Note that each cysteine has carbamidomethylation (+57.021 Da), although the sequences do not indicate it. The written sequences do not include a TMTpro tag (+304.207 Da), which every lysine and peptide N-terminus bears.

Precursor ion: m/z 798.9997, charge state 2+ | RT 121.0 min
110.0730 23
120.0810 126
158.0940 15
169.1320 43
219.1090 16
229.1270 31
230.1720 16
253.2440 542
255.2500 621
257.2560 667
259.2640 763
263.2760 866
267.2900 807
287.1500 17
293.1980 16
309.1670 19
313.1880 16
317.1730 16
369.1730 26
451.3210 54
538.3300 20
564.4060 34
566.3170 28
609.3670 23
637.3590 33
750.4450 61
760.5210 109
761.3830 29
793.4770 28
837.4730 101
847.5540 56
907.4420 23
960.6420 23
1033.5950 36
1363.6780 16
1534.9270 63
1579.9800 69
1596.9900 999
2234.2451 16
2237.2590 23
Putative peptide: NFALSPVIK
Posterior probability: 85%
Modified residues: only the fixed ones
Calculated mass: 1595.9896 Da
Mass error: -3.0 ppm
Backbone bonds with an ion: 6 of 8
Observed mass: 1595.985 Da
Termini: one end was not made by the enzyme
What each peak is:
- F immonium, 120.0810
- y1, 451.3210
- a2, 538.3300
- y2, 564.4060
- b2, 566.3170
- a3, 609.3670
- b3, 637.3590
- b4, 750.4450
- y4, 760.5210
- b5, 837.4730
- y5, 847.5540
- y6, 960.6420
- b7, 1033.5950
- prec, 1596.9900

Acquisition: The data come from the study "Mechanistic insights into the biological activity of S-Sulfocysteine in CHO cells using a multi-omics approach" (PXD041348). Sampled organism(s): Cricetulus griseus. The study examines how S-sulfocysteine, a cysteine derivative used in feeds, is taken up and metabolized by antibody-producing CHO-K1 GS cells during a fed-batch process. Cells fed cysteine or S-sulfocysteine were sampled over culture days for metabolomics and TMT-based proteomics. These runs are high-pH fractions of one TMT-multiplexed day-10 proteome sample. Experimental condition: run type: fraction series; strain: CHO-K1 GS; material: cells; extract: tryptic peptides, high pH reversed-phase fraction; fraction: fraction 4. The digestion used trypsin. Run on timsTOF Pro.